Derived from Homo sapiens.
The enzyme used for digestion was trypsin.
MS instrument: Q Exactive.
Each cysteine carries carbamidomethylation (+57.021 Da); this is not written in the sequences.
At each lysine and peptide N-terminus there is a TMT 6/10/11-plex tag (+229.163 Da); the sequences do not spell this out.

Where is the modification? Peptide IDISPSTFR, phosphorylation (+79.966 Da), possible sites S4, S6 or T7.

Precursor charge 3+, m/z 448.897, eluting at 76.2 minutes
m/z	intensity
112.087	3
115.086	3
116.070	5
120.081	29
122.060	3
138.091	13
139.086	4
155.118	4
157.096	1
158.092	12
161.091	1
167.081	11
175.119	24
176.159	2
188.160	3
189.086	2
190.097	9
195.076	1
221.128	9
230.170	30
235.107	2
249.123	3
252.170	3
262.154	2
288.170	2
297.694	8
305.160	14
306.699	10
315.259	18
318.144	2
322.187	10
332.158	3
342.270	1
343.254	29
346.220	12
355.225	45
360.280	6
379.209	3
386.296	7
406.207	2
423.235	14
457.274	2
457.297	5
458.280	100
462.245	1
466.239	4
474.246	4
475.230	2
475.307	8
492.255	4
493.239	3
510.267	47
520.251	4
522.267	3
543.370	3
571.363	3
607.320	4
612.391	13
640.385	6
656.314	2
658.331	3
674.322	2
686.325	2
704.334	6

ion(s): y4 at 510.267 and y5 at 607.320 | fits: S4 | does not fit: S6. y3 at 423.235, y4 at 510.267 and y5 at 607.320 can be explained by S4 but not by T7. Assigned site S4: IDIS[+79.9663]PSTFR.

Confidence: firm
Fragment annotation: Imm-R-NH3 at 112.087, Imm-F at 120.081, y1-NH3 at 158.092, internal ST-CO at 161.091, y1 at 175.119, internal ST at 189.086, internal TF-CO at 221.128, tag ion at 230.170, internal TF at 249.123, y2-NH3 at 305.160, a1 at 315.259, y2 at 322.187, b1 at 343.254, y3-NH3 at 406.207, y3 at 423.235, b2 at 458.280, y4-H2O at 492.255, y4-NH3 at 493.239, y4 at 510.267, a3 at 543.370, b3 at 571.363, y5 at 607.320, b4-H3PO4 at 640.385